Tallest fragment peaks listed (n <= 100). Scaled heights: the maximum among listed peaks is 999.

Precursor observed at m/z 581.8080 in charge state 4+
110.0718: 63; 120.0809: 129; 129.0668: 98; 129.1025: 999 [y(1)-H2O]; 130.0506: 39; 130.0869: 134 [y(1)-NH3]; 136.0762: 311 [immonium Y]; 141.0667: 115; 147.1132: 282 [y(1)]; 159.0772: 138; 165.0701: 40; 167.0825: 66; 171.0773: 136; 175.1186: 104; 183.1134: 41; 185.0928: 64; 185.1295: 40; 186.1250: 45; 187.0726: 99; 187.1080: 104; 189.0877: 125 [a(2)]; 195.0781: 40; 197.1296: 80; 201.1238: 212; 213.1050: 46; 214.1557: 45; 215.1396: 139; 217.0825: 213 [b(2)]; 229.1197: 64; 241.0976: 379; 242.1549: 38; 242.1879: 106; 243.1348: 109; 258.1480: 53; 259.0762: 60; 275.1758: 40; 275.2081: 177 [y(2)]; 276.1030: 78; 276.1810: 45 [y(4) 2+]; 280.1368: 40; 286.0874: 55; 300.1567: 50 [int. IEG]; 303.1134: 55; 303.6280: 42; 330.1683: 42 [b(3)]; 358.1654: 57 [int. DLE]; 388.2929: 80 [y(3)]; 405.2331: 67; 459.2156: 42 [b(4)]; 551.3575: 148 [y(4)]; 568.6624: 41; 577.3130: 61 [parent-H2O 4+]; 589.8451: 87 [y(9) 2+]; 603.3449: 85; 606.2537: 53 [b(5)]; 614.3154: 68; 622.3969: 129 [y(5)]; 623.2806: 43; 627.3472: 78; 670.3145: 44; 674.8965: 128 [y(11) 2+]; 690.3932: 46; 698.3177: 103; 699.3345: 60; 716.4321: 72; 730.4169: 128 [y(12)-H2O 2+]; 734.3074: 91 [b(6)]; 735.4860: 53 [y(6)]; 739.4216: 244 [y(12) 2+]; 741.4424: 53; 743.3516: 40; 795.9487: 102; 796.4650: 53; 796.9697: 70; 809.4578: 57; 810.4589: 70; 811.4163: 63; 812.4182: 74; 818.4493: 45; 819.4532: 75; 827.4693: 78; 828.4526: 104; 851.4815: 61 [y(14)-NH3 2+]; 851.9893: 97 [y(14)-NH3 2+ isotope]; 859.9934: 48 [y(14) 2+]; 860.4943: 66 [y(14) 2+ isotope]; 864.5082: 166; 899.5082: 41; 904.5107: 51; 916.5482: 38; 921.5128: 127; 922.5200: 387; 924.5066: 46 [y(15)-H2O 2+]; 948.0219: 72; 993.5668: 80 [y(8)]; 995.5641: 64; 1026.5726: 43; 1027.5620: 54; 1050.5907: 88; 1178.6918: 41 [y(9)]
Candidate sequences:
* TDLEM[+15.9949]QIEGLK[+57.0215]EELAYLKK	0.65
* TDLEM[+15.9949]QIEGLKE[+57.0215]ELAYLKK	0.05
Same sequence; the site is what is uncertain.

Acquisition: The sample was prepared from Homo sapiens. Sample details: material: integrin adhesion complexes from keratinocytes; time: 72 h culture; extract: DTBP-crosslinked integrin adhesion complex isolation, in-gel trypsin digestion. Enzyme: trypsin. Note that the instrument was Q Exactive HF.